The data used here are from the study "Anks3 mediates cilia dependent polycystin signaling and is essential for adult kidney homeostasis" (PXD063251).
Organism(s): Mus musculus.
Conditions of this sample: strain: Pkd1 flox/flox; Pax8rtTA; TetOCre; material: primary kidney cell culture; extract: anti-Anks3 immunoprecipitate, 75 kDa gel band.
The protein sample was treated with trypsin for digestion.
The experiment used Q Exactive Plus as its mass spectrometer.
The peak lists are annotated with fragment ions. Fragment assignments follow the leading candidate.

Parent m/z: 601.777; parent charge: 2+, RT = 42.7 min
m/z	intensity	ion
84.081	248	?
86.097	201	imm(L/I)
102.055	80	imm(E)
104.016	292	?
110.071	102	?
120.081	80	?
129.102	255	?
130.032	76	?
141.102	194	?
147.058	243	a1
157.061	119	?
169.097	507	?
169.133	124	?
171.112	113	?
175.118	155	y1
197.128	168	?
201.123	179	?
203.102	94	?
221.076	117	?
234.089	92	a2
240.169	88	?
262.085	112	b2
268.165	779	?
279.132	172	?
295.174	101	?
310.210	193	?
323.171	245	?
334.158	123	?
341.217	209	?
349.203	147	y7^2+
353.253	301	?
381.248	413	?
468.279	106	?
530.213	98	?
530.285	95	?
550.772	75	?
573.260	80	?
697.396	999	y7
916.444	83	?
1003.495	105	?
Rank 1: C[Propionamide]SEDPPTGIGR (0.30)
Neutral mass: 1201.539 Da